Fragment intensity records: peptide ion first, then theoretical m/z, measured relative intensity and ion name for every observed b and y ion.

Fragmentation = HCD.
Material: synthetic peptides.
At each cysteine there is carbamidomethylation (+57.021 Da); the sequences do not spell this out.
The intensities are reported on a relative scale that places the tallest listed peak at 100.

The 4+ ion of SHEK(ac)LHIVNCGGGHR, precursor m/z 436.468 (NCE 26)
156.593	7 [y2^2+]
175.119	14 [y1]
185.103	10 [y3^2+]
213.614	17 [y4^2+]
225.098	42 [b2]
242.125	13 [y5^2+]
312.178	14 [y2]
322.140	20 [y6^2+]
354.141	6 [b3]
367.533	4 [b9^3+]
369.199	34 [y3]
369.514	3 [y10^3+]
379.162	8 [y7^2+]
387.698	50 [b6^2+]
420.877	7 [b10^3+]
426.221	100 [y4]
428.696	11 [y8^2+]
444.240	32 [b7^2+]
463.910	3 [y12^3+]
483.242	76 [y5]
485.238	11 [y9^2+]
493.775	49 [b8^2+]
506.925	17 [y13^3+]
523.584	1 [b14^3+]
524.246	9 [b4]
550.796	92 [b9^2+]
552.611	3 [y14^3+]
553.767	5 [y10^2+]
610.309	1 [y11^2+]
630.811	7 [b10^2+]
637.330	10 [b5]
643.273	11 [y6]
659.322	3 [b11^2+]
687.833	1 [b12^2+]
757.316	10 [y7]
774.389	12 [b6]
856.384	3 [y8]
887.473	3 [b7]
986.542	1 [b8]

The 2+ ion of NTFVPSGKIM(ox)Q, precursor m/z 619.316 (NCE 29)
147.076	9 [y1]
216.098	26 [b2]
294.112	3 [y2]
363.166	44 [b3]
388.702	12 [y7^2+]
407.196	2 [y3]
416.222	1 [b8^2+]
438.236	1 [y8^2+]
462.235	9 [b4]
592.312	4 [y5]
679.344	4 [y6]
776.397	100 [y7]
875.466	11 [y8]
1022.534	5 [y9]
1091.555	2 [b10]

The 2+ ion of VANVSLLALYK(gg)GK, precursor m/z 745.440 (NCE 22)
147.113	24 [y1]
204.134	22 [y2]
285.156	23 [b3]
384.224	44 [b4]
446.272	35 [y3]
584.340	23 [b6]
609.336	64 [y4]
643.877	16 [b11^2+]
660.388	23 [y11^2+]
697.424	31 [b7]
722.420	54 [y5]
768.461	32 [b8]
793.457	85 [y6]
881.545	30 [b9]
906.541	88 [y7]
1019.625	34 [y8]
1106.657	100 [y9]

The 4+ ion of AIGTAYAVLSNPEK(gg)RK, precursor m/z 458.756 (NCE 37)
147.113	7 [y1]
185.128	11 [b2]
242.150	4 [b3]
303.214	4 [y2]
343.198	4 [b4]
386.227	64 [y5^2+]
414.235	10 [b5]
443.249	23 [y6^2+]
486.765	46 [y7^2+]
543.307	49 [y8^2+]
545.352	20 [y3]
577.298	3 [b6]
592.841	13 [y9^2+]
628.359	11 [y10^2+]
674.394	11 [y4]
771.447	100 [y5]
885.490	19 [y6]
972.522	49 [y7]
1085.606	18 [y8]